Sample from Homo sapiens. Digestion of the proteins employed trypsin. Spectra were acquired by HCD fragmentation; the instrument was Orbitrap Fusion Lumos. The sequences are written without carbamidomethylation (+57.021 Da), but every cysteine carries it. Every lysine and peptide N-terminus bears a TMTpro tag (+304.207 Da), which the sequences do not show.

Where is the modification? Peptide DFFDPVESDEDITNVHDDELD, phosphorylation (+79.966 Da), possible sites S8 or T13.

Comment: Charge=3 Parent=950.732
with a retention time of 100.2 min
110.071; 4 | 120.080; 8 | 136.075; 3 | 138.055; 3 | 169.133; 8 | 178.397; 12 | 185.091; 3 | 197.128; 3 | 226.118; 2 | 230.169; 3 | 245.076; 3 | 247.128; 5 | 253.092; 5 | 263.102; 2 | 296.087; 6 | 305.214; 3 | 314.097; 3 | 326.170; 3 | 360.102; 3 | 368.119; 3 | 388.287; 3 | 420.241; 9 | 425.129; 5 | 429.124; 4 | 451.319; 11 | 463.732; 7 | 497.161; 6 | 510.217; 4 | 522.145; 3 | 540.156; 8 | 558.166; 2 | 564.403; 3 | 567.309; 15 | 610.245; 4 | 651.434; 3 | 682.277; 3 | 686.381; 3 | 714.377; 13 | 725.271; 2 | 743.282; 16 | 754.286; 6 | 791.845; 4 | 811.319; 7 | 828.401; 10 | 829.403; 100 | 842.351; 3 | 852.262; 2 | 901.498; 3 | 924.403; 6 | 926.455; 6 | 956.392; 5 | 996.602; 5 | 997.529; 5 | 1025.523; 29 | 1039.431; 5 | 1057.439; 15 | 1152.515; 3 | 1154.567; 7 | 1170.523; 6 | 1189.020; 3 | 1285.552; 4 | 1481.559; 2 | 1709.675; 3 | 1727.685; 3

The peptide is DFFDPVES[+79.9663]DEDITNVHDDELD, with the modification on S8. Ion(s) y9 at 1057.439, y10 at 1170.523 and y11 at 1285.552: match for S8, no match for T13.

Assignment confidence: firm
Assigned peaks: y2 247.128, y6 743.282, y7 842.351, y8 956.392, y9 1057.439, y10 1170.523, y11 1285.552, b1 420.241, b2 567.309, b3 714.377, b4 829.403, b5 926.455, b6 1025.523, b7 1154.567, y6-18 725.271, y9-18 1039.431, y10-18 1152.515, y15-98 1727.685, b18-98^2+ 1189.020, a3 686.381, a6 997.529, int(PV-28) 169.133, int(PV) 197.128, int(DE) 245.076, int(HD) 253.092, int(FD) 263.102, int(PVE) 326.170, int(DED) 360.102, int(HDD) 368.119, int(HDDE) 497.161, H immonium 110.071, F immonium 120.080, whole tag 305.214